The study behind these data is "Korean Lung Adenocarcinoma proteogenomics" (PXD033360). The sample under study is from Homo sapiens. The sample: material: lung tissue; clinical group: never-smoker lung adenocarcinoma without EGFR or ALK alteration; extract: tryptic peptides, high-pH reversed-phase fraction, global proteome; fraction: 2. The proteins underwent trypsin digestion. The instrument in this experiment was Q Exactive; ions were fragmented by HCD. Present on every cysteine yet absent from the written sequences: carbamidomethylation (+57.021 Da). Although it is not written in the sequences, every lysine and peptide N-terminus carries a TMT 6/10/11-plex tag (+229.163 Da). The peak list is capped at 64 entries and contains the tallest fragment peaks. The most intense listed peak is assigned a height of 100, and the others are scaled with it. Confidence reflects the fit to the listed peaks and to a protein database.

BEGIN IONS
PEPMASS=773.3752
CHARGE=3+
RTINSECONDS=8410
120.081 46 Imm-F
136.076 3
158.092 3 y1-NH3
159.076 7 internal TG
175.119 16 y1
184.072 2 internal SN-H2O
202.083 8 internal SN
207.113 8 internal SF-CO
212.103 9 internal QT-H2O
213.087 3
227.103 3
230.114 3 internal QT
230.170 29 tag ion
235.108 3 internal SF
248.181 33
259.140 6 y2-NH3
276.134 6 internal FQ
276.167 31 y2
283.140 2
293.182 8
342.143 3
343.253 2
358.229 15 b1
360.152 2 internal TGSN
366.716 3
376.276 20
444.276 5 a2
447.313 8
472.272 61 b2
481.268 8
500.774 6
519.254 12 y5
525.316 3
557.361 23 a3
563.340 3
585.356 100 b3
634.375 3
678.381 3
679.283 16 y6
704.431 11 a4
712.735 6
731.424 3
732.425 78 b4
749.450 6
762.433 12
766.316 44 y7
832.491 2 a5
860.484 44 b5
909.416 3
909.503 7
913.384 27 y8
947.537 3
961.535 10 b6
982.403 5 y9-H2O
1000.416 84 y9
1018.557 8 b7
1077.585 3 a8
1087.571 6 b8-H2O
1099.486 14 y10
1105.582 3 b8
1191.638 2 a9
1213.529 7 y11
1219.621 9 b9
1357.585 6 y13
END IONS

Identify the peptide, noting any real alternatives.
QNLFQTGSNVSFSCGGETR 0.99
Further peaks fit a co-eluting peptide: LYGAQFHPEVGLTENGK/3 at m/z 773.42, with y1 376.276, b3 563.340, b4 634.375, b5 762.433, b6 909.503, y7 947.537